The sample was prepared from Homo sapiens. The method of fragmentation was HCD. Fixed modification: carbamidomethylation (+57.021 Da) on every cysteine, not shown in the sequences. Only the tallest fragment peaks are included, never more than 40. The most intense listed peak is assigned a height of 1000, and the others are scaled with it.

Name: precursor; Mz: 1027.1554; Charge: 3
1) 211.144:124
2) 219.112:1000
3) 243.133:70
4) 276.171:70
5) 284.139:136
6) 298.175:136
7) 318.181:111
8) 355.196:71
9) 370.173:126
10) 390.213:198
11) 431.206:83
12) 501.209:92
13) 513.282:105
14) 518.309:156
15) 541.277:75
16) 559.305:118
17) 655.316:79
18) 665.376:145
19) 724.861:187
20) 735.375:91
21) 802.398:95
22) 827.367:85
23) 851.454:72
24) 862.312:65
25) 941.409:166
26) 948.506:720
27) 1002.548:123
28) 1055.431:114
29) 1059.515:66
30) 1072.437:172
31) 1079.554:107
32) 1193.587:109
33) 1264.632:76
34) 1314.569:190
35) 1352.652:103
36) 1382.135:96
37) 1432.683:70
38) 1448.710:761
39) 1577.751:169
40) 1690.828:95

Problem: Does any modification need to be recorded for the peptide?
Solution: No modifications to list.

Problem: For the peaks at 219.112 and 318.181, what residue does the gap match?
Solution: Gap: 99.069 | Match: valine (V) | Residue mass: 99.068

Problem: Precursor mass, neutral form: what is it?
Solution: From (m/z − 1.00728) × 3 we get 3078.444 Da.

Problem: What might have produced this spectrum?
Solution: AFVPISGWNGDNMLEPSANMPWFKGWK 99%

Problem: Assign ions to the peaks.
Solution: {"390.213": "y3 +GWK", "518.309": "y4 +K", "665.376": "y5 +F", "851.454": "y6 +W", "948.506": "y7 +P", "1079.554": "y8 +M", "1193.587": "y9 +N", "1264.632": "y10 +A", "1448.710": "y12 +PS", "724.861": "y12²⁺", "1577.751": "y13 +E", "1690.828": "y14 +L", "219.112": "b2 +AF", "318.181": "b3 +V", "211.144": "internal PI", "243.133": "internal LE", "276.171": "internal FK", "284.139": "internal PW", "298.175": "internal PIS", "355.196": "internal PISG", "370.173": "internal PSAN", "431.206": "internal PWF", "501.209": "internal PSANM", "541.277": "internal PISGW", "559.305": "internal PWFK", "655.316": "internal PISGWN", "802.398": "internal PWFKGW"}

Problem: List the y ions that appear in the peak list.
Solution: y3, y4, y5, y6, y7, y8, y9, y10, y12, y13 and y14.

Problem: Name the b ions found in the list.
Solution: b2 and b3.

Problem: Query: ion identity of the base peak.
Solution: The ion at m/z 219.112 is b2, corresponding to the first 2 residues (AF), charge 1+.

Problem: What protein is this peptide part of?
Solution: Elongation factor 1-alpha 1 (EEF1A1, P68104), residues 189 to 215; the same sequence is also encoded elsewhere (other genes: 1).